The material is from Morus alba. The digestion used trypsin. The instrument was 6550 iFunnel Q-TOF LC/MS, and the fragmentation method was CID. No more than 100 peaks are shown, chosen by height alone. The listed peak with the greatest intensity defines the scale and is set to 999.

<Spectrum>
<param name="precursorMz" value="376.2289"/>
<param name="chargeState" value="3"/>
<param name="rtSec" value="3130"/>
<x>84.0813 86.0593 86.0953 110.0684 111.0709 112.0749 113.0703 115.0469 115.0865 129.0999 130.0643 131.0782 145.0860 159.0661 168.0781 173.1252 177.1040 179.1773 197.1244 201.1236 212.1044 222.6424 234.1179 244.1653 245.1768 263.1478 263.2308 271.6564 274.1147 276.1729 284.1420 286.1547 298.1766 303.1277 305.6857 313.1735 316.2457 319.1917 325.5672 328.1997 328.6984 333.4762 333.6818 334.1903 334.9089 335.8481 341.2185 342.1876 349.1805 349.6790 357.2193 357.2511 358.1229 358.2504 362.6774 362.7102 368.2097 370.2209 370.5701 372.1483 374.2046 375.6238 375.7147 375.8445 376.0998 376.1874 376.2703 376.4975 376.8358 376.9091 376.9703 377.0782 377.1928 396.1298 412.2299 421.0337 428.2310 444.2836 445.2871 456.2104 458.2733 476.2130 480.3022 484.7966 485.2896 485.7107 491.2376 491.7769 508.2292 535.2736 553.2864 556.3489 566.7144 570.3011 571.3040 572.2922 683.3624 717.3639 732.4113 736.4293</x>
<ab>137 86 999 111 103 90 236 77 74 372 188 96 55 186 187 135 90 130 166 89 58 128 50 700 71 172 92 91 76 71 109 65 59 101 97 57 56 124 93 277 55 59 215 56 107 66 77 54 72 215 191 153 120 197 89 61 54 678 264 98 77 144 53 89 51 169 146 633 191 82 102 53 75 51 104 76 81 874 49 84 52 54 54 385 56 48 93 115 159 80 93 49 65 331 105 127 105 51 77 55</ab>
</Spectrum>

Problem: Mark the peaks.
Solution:
244.1653,y(2) +PK
357.2511,y(3) +L
444.2836,y(4) +S
222.6424,y(4)^2
484.7966,y(8)^2
357.2193,y(9)^3 +T
570.3011,b(5)
553.2864,b(5)-NH3
333.6818,b(6)-NH3^2
370.2209,parent-H2O^3
298.1766,internal SLP
84.0813,imm. K-NH3
86.0953,imm. L/I
445.2871,y(4) M+1
571.3040,b(5) M+1

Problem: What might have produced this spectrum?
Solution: GTKPWLSLPK (fairly high, 90%)